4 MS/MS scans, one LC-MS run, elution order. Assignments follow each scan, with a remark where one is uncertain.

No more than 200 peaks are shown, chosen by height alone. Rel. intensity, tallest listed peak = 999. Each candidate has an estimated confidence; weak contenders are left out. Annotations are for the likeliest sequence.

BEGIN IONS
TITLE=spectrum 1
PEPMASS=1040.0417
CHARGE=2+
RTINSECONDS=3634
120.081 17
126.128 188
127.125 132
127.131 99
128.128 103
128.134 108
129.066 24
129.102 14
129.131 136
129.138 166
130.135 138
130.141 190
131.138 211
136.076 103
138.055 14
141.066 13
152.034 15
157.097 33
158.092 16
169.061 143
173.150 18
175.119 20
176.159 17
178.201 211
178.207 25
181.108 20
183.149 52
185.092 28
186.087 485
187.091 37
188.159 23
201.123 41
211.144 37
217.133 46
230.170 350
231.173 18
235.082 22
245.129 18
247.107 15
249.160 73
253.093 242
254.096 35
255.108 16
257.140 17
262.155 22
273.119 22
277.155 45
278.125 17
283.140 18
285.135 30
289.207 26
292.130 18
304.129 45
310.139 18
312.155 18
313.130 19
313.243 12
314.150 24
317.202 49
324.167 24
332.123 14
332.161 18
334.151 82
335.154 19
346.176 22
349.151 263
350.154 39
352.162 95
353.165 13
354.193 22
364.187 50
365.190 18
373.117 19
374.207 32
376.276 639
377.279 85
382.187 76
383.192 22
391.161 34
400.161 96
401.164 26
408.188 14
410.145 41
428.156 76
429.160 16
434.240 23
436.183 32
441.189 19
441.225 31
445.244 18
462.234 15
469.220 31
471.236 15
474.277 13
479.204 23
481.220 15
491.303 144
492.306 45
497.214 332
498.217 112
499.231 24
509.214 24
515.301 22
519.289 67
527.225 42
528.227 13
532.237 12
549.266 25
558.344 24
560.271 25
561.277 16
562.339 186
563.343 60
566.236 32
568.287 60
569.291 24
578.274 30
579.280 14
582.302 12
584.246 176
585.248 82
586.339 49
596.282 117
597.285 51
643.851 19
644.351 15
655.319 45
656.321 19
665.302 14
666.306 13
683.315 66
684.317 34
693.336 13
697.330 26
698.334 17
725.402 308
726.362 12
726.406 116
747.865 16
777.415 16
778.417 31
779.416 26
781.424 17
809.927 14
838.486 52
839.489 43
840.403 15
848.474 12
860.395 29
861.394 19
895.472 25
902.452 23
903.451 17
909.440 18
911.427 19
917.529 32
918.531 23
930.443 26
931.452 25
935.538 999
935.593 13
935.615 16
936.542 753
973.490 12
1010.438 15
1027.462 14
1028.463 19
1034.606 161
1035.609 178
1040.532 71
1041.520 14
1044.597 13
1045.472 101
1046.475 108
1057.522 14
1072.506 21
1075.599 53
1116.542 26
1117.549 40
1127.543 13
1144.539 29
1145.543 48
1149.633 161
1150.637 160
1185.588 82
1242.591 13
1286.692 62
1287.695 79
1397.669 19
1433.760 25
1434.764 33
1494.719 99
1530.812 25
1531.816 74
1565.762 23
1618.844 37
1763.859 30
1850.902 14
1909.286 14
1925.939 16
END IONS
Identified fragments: {"120.081": "Imm-F", "126.128": "reporter", "127.125": "reporter", "127.131": "reporter", "128.128": "reporter", "128.134": "reporter", "129.131": "reporter", "129.138": "reporter", "130.135": "reporter", "130.141": "reporter", "131.138": "reporter", "136.076": "Imm-Y", "157.097": "internal SP-CO", "158.092": "a2", "169.061": "b2-NH3", "183.149": "internal PI-CO", "185.092": "internal SP", "186.087": "b2", "187.091": "b2 M+1", "201.123": "internal IS", "211.144": "internal PI", "217.133": "internal PF-CO", "230.170": "whole tag", "231.173": "whole tag M+1", "245.129": "internal PF", "249.160": "internal YI-CO", "253.093": "internal HD", "254.096": "internal HD M+1", "257.140": "internal FH-CO", "277.155": "internal YI", "285.135": "internal FH", "292.130": "internal QY", "312.155": "internal DVP", "314.150": "internal SPF-H2O", "332.123": "b3-NH3", "332.161": "internal SPF", "346.176": "internal YIS-H2O", "349.151": "b3", "350.154": "b3 M+1", "352.162": "internal HDV", "353.165": "internal HDV M+1", "364.187": "internal YIS", "365.190": "internal YIS M+1", "374.207": "internal PIY", "376.276": "y1", "377.279": "y1 M+1", "382.187": "internal PFH", "383.192": "internal PFH M+1", "400.161": "internal FHD", "401.164": "internal FHD M+1", "434.240": "a4", "445.244": "internal ISPF", "462.234": "b4", "469.220": "internal SPFH", "474.277": "y2-NH3", "491.303": "y2", "492.306": "y2 M+1", "497.214": "internal PFHD", "498.217": "internal PFHD M+1", "499.231": "internal FHDV", "532.237": "b5-NH3", "549.266": "b5", "560.271": "internal PIYAD", "561.277": "internal PIYAD M+1", "562.339": "y3", "563.343": "y3 M+1", "596.282": "internal PFHDV", "597.285": "internal PFHDV M+1", "643.851": "y9²⁺", "644.351": "y9²⁺ M+1", "693.336": "internal PFHDVP", "725.402": "y4", "726.406": "y4 M+1", "838.486": "y5", "839.489": "y5 M+1", "902.452": "a8", "903.451": "a8 M+1", "917.529": "y6-H2O", "918.531": "y6-H2O M+1", "930.443": "b8", "931.452": "b8 M+1", "935.538": "y6", "936.542": "y6 M+1", "1027.462": "b9-H2O", "1034.606": "y7", "1035.609": "y7 M+1", "1045.472": "b9", "1046.475": "b9 M+1", "1116.542": "a10", "1144.539": "b10", "1149.633": "y8", "1150.637": "y8 M+1", "1286.692": "y9", "1287.695": "y9 M+1", "1433.760": "y10", "1434.764": "y10 M+1", "1530.812": "y11"}
Peptide call: GQYISPFHDVPIYADK[TMT6plex] [99%]
Monoisotopic mass: 2078.0676 Da | Precursor neutral mass: 2078.069 Da

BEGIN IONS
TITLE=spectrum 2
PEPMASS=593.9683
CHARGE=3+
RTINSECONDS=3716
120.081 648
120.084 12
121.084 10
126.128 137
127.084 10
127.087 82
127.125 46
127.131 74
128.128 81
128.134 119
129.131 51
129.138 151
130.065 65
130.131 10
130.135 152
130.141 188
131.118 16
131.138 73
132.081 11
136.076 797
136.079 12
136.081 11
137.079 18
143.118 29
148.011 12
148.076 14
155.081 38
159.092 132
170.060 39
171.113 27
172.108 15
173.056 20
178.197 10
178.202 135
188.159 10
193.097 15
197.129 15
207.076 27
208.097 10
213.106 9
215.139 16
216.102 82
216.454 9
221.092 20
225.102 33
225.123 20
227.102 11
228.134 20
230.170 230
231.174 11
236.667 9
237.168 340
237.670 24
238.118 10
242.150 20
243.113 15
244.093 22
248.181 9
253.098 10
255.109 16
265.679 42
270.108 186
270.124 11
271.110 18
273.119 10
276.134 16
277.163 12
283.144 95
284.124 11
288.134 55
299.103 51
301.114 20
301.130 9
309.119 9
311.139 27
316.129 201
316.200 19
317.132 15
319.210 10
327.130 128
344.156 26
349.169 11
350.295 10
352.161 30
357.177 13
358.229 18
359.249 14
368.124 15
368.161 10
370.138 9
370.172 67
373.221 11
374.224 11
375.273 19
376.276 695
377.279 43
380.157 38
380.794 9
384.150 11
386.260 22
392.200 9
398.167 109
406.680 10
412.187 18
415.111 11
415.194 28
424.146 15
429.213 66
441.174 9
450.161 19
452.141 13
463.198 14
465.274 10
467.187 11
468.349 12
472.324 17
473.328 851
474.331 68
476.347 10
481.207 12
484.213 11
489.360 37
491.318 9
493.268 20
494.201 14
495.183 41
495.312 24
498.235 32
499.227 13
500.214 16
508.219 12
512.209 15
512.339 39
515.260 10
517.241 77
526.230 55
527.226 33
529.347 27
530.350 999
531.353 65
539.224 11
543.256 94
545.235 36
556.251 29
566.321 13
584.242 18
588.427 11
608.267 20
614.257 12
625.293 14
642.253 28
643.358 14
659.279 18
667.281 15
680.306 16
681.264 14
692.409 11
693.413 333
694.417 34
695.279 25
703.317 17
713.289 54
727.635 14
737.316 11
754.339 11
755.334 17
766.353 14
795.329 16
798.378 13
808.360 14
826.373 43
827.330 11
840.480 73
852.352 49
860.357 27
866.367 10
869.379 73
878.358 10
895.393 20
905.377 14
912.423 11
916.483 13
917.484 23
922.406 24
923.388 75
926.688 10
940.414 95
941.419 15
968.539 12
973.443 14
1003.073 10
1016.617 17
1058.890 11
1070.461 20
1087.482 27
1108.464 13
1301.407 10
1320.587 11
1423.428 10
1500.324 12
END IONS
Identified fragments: {"120.081": "Imm-F", "121.084": "Imm-F M+1", "126.128": "reporter", "127.087": "internal PG-CO", "127.125": "reporter", "127.131": "reporter", "128.128": "reporter", "128.134": "reporter", "129.131": "reporter", "129.138": "reporter", "130.131": "reporter", "130.135": "reporter", "130.141": "reporter", "131.138": "reporter", "136.076": "Imm-Y", "137.079": "Imm-Y M+1", "155.081": "internal PG", "159.092": "Imm-W", "173.056": "internal GD", "193.097": "internal YG-CO", "221.092": "internal YG", "228.134": "internal LN", "230.170": "whole tag", "231.174": "whole tag M+1", "237.168": "y2²⁺", "237.670": "y2²⁺ M+1", "244.093": "internal DGA", "265.679": "y3²⁺", "270.108": "internal PGD", "271.110": "internal PGD M+1", "276.134": "internal GAF", "283.144": "internal FY-CO", "288.134": "a2", "301.114": "internal GDGA", "311.139": "internal FY", "316.129": "b2", "317.132": "b2 M+1", "327.130": "internal PGDG", "357.177": "internal ELN", "359.249": "y1-NH3", "368.161": "internal FYG", "376.276": "y1", "377.279": "y1 M+1", "384.150": "internal NPGD", "398.167": "internal PGDGA", "429.213": "b3", "473.328": "y2", "474.331": "y2 M+1", "512.339": "y3-H2O", "515.260": "a4", "526.230": "b4-NH3", "530.350": "y3", "531.353": "y3 M+1", "543.256": "b4", "545.235": "internal PGDGAF", "680.306": "b6-NH3", "693.413": "y4", "694.417": "y4 M+1", "795.329": "b7-NH3", "840.480": "y5", "852.352": "b8-NH3", "869.379": "b8", "912.423": "a9", "922.406": "b9-H2O", "923.388": "b9-NH3", "940.414": "b9", "941.419": "b9 M+1", "968.539": "y7", "1070.461": "b10-NH3", "1087.482": "b10"}
Peptide call: WELNPGDGAFYGPK[TMT6plex] [99%]
Monoisotopic mass: 1778.8831 Da | Precursor neutral mass: 1778.883 Da

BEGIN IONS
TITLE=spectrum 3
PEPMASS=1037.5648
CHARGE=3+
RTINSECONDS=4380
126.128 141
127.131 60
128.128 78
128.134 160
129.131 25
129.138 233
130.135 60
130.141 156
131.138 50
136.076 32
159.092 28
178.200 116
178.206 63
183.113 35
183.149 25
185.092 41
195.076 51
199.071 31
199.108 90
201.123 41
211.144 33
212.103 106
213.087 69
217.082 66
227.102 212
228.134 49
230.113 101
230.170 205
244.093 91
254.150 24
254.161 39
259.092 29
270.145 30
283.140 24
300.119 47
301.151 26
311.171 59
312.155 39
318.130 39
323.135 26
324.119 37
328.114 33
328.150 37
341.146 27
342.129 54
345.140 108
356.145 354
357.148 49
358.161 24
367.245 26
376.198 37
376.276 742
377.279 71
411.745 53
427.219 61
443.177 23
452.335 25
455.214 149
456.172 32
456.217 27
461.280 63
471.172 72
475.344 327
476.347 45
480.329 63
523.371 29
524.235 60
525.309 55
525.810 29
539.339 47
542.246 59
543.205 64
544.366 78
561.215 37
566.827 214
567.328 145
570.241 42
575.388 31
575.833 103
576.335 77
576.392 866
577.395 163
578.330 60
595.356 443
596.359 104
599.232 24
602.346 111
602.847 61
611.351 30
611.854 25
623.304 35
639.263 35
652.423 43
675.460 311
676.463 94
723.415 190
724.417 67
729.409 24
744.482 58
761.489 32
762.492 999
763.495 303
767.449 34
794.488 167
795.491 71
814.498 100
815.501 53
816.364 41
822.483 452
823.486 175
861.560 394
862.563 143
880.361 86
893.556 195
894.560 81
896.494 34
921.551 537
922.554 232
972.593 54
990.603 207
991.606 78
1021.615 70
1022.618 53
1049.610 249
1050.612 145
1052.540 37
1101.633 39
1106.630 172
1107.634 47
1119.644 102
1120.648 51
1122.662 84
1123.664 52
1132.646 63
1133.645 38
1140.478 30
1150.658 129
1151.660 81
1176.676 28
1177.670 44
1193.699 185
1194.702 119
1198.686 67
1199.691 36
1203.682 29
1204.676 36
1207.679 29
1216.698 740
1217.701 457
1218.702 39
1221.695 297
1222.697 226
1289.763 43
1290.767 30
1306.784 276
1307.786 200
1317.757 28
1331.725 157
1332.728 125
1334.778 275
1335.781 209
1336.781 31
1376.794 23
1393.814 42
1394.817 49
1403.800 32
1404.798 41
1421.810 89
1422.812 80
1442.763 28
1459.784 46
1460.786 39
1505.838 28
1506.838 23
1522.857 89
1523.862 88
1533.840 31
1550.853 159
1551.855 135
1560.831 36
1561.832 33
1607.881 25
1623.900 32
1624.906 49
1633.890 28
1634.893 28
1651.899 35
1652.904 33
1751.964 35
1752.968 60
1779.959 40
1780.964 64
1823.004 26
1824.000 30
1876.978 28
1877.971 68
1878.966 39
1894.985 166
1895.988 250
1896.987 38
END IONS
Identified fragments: {"126.128": "reporter", "127.131": "reporter", "128.128": "reporter", "128.134": "reporter", "129.131": "reporter", "129.138": "reporter", "130.135": "reporter", "130.141": "reporter", "131.138": "reporter", "183.113": "internal LS-H2O", "183.149": "internal PL-CO", "185.092": "internal DP-CO", "199.071": "internal SE-H2O", "199.108": "internal PE-CO", "201.123": "internal LS", "211.144": "internal PL", "212.103": "internal QT-H2O", "213.087": "internal DP", "217.082": "internal SE", "227.102": "internal PE", "228.134": "internal QV", "230.113": "internal QT", "230.170": "whole tag", "244.093": "internal DQ", "254.161": "b2", "259.092": "internal EE", "283.140": "internal QTA-H2O", "300.119": "internal SET-H2O", "301.151": "internal QTA", "318.130": "internal SET", "324.119": "internal DPE-H2O", "341.146": "internal QDP", "342.129": "internal DPE", "345.140": "internal TQD", "356.145": "internal PEE", "357.148": "internal PEE M+1", "358.161": "internal EEV", "367.245": "b3", "376.276": "y1", "377.279": "y1 M+1", "411.745": "b7²⁺", "452.335": "a4", "455.214": "internal PEEV", "456.217": "internal PEEV M+1", "461.280": "b8²⁺", "471.172": "internal DPEE", "475.344": "y2", "476.347": "y2 M+1", "480.329": "b4", "525.309": "b9²⁺", "525.810": "b9²⁺ M+1", "542.246": "internal PEEVS", "566.827": "b10-H2O²⁺", "567.328": "b10-H2O²⁺ M+1", "575.833": "b10²⁺", "576.335": "b10²⁺ M+1", "576.392": "y3", "577.395": "y3 M+1", "578.330": "b5-NH3", "595.356": "b5", "596.359": "b5 M+1", "602.346": "b11-H2O²⁺", "602.847": "b11-H2O²⁺ M+1", "611.351": "b11²⁺", "611.854": "b11²⁺ M+1", "675.460": "y4", "676.463": "y4 M+1", "723.415": "b6", "724.417": "b6 M+1", "744.482": "y5-H2O", "762.492": "y5", "763.495": "y5 M+1", "794.488": "a7", "795.491": "a7 M+1", "822.483": "b7", "823.486": "b7 M+1", "861.560": "y6", "862.563": "y6 M+1", "893.556": "a8", "894.560": "a8 M+1", "921.551": "b8", "922.554": "b8 M+1", "972.593": "y7-H2O", "990.603": "y7", "991.606": "y7 M+1", "1021.615": "a9", "1022.618": "a9 M+1", "1049.610": "b9", "1050.612": "b9 M+1", "1052.540": "b19-NH3²⁺", "1101.633": "y8-H2O", "1119.644": "y8", "1120.648": "y8 M+1", "1122.662": "a10", "1123.664": "a10 M+1", "1132.646": "b10-H2O", "1133.645": "b10-H2O M+1", "1150.658": "b10", "1151.660": "b10 M+1", "1193.699": "a11", "1194.702": "a11 M+1", "1198.686": "y9-H2O", "1199.691": "y9-H2O M+1", "1203.682": "b11-H2O", "1204.676": "b11-NH3", "1216.698": "y9", "1217.701": "y9 M+1", "1218.702": "y9 M+2", "1221.695": "b11", "1222.697": "b11 M+1", "1306.784": "a12", "1307.786": "a12 M+1", "1317.757": "b12-NH3", "1331.725": "y10", "1332.728": "y10 M+1", "1334.778": "b12", "1335.781": "b12 M+1", "1336.781": "b12 M+2", "1393.814": "a13", "1394.817": "a13 M+1", "1403.800": "b13-H2O", "1404.798": "b13-H2O M+1", "1421.810": "b13", "1422.812": "b13 M+1", "1442.763": "y11-NH3", "1459.784": "y11", "1460.786": "y11 M+1", "1522.857": "a14", "1523.862": "a14 M+1", "1533.840": "b14-NH3", "1550.853": "b14", "1551.855": "b14 M+1", "1560.831": "y12", "1561.832": "y12 M+1", "1623.900": "a15", "1624.906": "a15 M+1", "1633.890": "b15-H2O", "1634.893": "b15-H2O M+1", "1651.899": "b15", "1652.904": "b15 M+1", "1751.964": "a16", "1752.968": "a16 M+1", "1779.959": "b16", "1780.964": "b16 M+1", "1876.978": "b17-H2O", "1877.971": "b17-NH3", "1878.966": "b17-NH3 M+1", "1894.985": "b17", "1895.988": "b17 M+1", "1896.987": "b17 M+2"}
Peptide call: RPLIDQVVQTALSETQDPEEVSVTVK[TMT6plex] [99%]
Monoisotopic mass: 3109.6710 Da | Precursor neutral mass: 3109.673 Da

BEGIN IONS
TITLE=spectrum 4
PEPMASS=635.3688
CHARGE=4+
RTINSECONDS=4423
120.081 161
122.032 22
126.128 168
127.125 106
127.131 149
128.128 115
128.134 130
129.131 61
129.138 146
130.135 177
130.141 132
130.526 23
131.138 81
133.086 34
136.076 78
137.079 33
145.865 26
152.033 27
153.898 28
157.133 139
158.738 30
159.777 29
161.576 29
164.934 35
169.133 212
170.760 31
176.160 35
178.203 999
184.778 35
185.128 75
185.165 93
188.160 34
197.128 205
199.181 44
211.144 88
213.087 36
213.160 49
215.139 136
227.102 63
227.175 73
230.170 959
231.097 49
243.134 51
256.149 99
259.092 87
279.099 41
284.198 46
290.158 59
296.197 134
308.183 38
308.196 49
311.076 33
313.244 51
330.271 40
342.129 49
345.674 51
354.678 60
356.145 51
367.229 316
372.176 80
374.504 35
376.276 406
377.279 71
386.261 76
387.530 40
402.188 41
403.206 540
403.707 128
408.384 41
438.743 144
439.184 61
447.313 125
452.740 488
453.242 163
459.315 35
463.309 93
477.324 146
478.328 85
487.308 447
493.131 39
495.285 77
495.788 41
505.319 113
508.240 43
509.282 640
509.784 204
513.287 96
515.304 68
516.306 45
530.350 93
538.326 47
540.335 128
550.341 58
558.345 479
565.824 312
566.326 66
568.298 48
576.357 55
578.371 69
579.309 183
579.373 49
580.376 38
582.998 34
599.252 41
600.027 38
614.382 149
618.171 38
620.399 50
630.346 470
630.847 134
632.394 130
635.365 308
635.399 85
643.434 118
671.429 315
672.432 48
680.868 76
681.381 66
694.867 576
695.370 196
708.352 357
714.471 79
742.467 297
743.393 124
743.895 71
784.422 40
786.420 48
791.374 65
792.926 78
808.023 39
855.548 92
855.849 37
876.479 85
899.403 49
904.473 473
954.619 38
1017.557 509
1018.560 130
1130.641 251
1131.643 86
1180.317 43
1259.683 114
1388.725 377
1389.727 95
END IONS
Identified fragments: -
Peptide call: no confident match
Precursor neutral mass: 2537.446 Da

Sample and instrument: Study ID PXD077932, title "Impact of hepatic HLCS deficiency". Origin (species): Mus musculus. Experimental condition: run type: fraction series; material: liver; genotype: Hlcs floxed; time: 24 h fasted; tmt mix: eGFP-injected control and iCre-injected Hlcs liver knockout; fraction: 14. Cleavage enzyme: trypsin. Tandem mass spectra were obtained on Orbitrap Fusion Lumos by means of HCD fragmentation.